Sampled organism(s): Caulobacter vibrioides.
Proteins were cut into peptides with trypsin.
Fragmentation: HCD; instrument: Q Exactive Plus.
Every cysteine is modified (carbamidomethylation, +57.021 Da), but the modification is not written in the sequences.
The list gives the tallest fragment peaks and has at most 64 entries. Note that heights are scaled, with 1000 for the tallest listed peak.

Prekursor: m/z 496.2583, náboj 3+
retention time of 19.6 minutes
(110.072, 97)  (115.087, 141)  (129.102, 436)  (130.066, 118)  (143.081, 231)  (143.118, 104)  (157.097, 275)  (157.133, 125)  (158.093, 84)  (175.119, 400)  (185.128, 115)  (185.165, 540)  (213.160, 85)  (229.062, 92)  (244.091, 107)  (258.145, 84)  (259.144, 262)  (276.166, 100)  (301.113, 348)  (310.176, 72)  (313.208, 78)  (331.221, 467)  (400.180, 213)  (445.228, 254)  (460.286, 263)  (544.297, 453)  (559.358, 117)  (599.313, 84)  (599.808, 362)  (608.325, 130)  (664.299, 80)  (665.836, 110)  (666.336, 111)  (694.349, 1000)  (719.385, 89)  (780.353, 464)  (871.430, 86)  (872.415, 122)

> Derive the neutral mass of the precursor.
M = (m/z − 1.00728) × 3 = 1485.753 Da.

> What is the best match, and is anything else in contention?
1) VGDQVVASVDADRR: 99%

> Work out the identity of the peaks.
175.119 is y1 | 331.221 is y2 | 259.144 is y4++ | 445.228 is y8++ | 544.297 is y10++ | 608.325 is y11++ | 665.836 is y12++ | 694.349 is y13++ | 157.097 is b2 | 400.180 is b4 | 158.093 is y1-NH3 | 313.208 is y2-H2O | 871.430 is y8-H2O | 872.415 is y8-NH3 | 599.313 is y11-H2O++ | 599.808 is y11-NH3++ | 129.102 is a2 | 244.091 is DQ internal | 258.145 is VAS internal | 301.113 is GDQ internal | 666.336 is y12++ M+1

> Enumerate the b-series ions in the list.
b2 and b4.

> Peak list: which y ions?
y1, y2, y4, y8, y10, y11, y12 and y13.